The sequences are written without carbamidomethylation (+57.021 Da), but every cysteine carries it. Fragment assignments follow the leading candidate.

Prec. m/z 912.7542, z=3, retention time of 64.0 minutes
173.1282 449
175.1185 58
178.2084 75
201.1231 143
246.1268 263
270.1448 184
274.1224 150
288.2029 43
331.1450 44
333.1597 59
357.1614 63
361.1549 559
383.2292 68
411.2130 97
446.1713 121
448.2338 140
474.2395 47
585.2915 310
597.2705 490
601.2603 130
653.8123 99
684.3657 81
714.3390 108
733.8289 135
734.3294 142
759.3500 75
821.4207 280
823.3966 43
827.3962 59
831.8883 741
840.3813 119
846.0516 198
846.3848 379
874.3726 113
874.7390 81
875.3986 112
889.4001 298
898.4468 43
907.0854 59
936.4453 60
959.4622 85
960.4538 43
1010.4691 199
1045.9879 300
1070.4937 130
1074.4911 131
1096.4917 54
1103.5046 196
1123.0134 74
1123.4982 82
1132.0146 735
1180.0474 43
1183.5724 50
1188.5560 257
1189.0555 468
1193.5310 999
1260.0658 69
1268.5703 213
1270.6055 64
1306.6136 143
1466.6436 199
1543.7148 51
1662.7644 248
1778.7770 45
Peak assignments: 1193.5310 = y(9), 831.8883 = y(13)^2+, 1132.0146 = y(18)^2+, 361.1549 = b(3), 597.2705 = y(9)^2+, 1189.0555 = y(19)^2+ isotope, 173.1282 = a(2), 846.3848 = y(20)^3+ isotope, 585.2915 = y(4), 1045.9879 = y(16)^2+, 889.4001 = y(14)^2+, 821.4207 = y(6), 246.1268 = int(IC-CO), 1188.5560 = y(19)^2+, 1662.7644 = y(13), 1268.5703 = y(20)^2+, 1010.4691 = y(15)^2+, 1466.6436 = y(11), 846.0516 = y(20)^3+, 1103.5046 = y(17)^2+, 274.1224 = int(IC), 201.1231 = b(2), 1306.6136 = y(10), 734.3294 = y(11)^2+ isotope, 448.2338 = y(3), 733.8289 = y(11)^2+, 1074.4911 = b(9), 446.1713 = int(CLGD), 653.8123 = y(10)^2+, 411.2130 = y(6)^2+, 959.4622 = b(8), 1123.4982 = y(18)-NH3^2+, 684.3657 = y(5), 1123.0134 = y(18)-H2O^2+, 1260.0658 = y(20)-NH3^2+, 1270.6055 = b(11), 357.1614 = int(PVC), 936.4453 = y(7), 333.1597 = a(3), 907.0854 = precursor-NH3^3+, 175.1185 = y(1), 1543.7148 = b(13), 474.2395 = b(4), 331.1450 = int(CLG), 288.2029 = y(2), 1180.0474 = y(19)-NH3^2+
Peptide: SICLGDAK(+114.04)DPVCLPCDHVHCLR
Reliability: 99%
PTMs: a diglycine remnant of ubiquitin on K8 | Molecular formula: C112H182N36O36S4 | Monoisotopic mass: 2735.2400 Da | Share of listed intensity explained: 87% | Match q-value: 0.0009 | Source protein: E3 ubiquitin-protein ligase RNF213 (RNF213, Q63HN8) | Location: 3998-4019 | Taxon: Homo sapiens | Observed mass: 2735.241 Da | Specificity: one end was not made by the enzyme | Residues whose order the peaks leave open: S1-I2, P10-V11, P14-C15

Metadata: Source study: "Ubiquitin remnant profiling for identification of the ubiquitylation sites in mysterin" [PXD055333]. Sampled organism(s): Homo sapiens. Experimental condition: strain: HEK293T; material: cells; genotype: mysterin RZ finger mutant (H4509A) overexpression; extract: K-ε-GG ubiquitin remnant peptide enrichment. The enzyme used for digestion was trypsin. Data were collected with HCD fragmentation on Orbitrap Fusion Lumos.